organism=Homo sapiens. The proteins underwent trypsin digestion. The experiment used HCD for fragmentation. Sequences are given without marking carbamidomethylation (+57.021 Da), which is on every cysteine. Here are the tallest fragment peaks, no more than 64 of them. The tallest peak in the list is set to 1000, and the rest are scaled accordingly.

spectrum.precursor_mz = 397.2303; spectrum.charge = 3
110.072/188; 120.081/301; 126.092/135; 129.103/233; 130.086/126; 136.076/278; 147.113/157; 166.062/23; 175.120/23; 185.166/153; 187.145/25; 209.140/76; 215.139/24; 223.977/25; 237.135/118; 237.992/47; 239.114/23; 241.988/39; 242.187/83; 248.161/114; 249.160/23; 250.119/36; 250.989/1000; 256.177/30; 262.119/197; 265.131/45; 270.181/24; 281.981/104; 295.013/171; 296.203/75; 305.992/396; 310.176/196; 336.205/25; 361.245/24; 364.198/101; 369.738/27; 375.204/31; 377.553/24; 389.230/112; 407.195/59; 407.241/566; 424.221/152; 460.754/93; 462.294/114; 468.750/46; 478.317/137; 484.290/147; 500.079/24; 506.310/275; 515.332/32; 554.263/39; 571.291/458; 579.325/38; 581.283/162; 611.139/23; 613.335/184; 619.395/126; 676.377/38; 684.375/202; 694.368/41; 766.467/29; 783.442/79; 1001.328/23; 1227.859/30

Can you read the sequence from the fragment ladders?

In neutral form, the 3+ precursor at m/z 397.2303 has a mass of 1188.669 Da.

y series, C-terminal residue first, counted from water plus a proton (19.018):
y1 147.113: +128.095 = K
y2 310.176: +163.063 = Y
y3 424.221: +114.045 = N
y4 571.291: +147.070 = F
y5 684.375: +113.084 = L/I
y6 783.442: +99.067 = V
Step from the last y ion to MH+: 406.23 = a stretch that the mass alone does not identify

Reading from the N-terminal end, the b series starts at a proton (1.007):
b2 270.181: +269.174 = a gap that fits L/I + R (order open)
b3 407.241: +137.060 = H
b4 506.310: +99.069 = V
b5 619.395: +113.085 = L/I
b6 766.467: +147.072 = F
MH+ less water exceeds the last b ion by 405.20, corresponding to a stretch that the mass alone does not identify

Combined: [gap 269.174]HVLFNYK. These steps give only the mass of each gap. L is written for L/I.

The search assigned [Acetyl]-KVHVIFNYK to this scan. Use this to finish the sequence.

269.174: [Acetyl]-KV, 269.174 by calculation
Its calculated mass is 1188.666 Da, and the precursor gives 1188.669.

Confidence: very strong, 98%
Fragment assignments:
| m/z | ion |
|---|---|
| 407.241 | b(3) |
| 571.291 | y(4) |
| 120.081 | imm. F |
| 136.076 | imm. Y |
| 506.310 | b(4) |
| 129.103 | y(1)-H2O |
| 684.375 | y(5) |
| 262.119 | internal FN |
| 310.176 | y(2) |
| 110.072 | imm. H |
| 147.113 | y(1) |
| 424.221 | y(3) |
| 478.317 | a(4) |
| 130.086 | y(1)-NH3 |
| 619.395 | b(5) |
| 237.135 | internal VH |
| 389.230 | b(3)-H2O |
| 460.754 | y(7) 2+ |
| 242.187 | a(2) |
| 783.442 | y(6) |
| 209.140 | internal VH-CO |
| 407.195 | y(3)-NH3 |
| 554.263 | y(4)-NH3 |
| 375.204 | internal IFN |
| 766.467 | b(6) |
| 336.205 | internal VHV |
| 270.181 | b(2) |